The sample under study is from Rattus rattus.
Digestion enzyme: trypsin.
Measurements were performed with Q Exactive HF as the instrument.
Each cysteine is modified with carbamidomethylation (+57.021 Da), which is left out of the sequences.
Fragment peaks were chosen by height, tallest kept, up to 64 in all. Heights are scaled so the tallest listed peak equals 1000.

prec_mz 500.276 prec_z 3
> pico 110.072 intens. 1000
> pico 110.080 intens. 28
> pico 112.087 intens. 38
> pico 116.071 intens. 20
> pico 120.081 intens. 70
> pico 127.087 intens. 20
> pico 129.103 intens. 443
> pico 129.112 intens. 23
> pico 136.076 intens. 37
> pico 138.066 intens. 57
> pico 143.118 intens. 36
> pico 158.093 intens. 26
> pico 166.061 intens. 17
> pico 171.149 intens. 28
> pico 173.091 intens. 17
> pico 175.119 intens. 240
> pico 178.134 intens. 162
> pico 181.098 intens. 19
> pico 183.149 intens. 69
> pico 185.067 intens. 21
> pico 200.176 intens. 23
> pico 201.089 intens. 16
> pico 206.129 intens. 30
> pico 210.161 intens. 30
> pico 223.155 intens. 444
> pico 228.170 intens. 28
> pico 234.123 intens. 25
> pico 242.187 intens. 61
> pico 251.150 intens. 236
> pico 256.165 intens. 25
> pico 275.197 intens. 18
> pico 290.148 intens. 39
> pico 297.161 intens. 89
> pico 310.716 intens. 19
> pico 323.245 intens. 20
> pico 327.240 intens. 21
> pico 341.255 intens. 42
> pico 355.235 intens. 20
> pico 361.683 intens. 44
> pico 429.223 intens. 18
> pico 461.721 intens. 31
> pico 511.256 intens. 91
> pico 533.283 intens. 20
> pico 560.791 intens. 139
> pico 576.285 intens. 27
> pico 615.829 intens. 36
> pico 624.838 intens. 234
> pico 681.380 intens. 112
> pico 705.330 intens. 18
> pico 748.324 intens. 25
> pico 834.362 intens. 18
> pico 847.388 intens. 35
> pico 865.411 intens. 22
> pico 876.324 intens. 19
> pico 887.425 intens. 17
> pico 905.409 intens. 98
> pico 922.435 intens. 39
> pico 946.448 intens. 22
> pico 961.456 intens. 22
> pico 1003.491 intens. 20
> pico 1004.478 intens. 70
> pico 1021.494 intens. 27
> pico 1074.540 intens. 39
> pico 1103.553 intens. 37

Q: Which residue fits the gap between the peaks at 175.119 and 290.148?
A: The gap amounts to 115.029; the matching residue is aspartate (D) at residue mass 115.027.

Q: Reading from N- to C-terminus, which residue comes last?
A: That is arginine (R).

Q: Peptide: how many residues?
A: 12 residues.

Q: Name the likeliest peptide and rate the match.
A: HLKVVAEEFRDR 99%

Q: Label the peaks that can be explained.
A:
Imm-H	110.07
Imm-R-NH3	112.09
Imm-F	120.08
Imm-R	129.11
y1-NH3	158.09
internal-AE-CO	173.09
y1	175.12
internal-KV-CO	200.18
internal-AE	201.09
a2	223.16
internal-KV	228.17
internal-LK	242.19
b2	251.15
y2	290.15
y4^2+	297.16
internal-KVV	327.24
internal-LKV	341.26
y5^2+	361.68
y3-NH3	429.22
y7^2+	461.72
y8^2+	511.26
y9^2+	560.79
y4-NH3	576.29
y10-H2O^2+	615.83
y10^2+	624.84
y11^2+	681.38
y5-NH3	705.33
y7-NH3	905.41
y7	922.44
y8-H2O	1003.49
y8-NH3	1004.48
y9-NH3	1103.55

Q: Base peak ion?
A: The peak at m/z 110.072 comes from Imm-H, that is, the immonium ion of histidine.